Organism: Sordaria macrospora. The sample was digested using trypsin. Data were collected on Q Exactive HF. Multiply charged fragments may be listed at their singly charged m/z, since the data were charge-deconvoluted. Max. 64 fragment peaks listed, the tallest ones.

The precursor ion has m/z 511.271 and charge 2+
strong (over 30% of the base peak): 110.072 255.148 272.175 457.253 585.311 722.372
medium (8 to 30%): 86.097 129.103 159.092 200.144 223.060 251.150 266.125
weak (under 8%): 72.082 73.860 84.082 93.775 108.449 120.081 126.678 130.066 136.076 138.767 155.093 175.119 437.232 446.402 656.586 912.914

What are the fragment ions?
175.12 is y1; 272.18 is y2; 457.25 is y4; 585.31 is y5; 722.37 is y6; 437.23 is b3; 255.15 is y2-NH3; 251.15 is internal-LH; 266.13 is internal-HQ; 86.10 is Imm-L/I; 110.07 is Imm-H; 159.09 is Imm-W

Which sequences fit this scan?
WLHQANPR
P(correct): 0.99
Other candidates: nothing close

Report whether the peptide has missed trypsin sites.
No site was missed.

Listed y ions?
y1, y2, y4, y5 and y6.

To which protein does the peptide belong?
Alpha-1,4 glucan phosphorylase (SMACR_09126, A0A8S8ZGG3), residues 542 to 549.

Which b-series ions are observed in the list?
b3.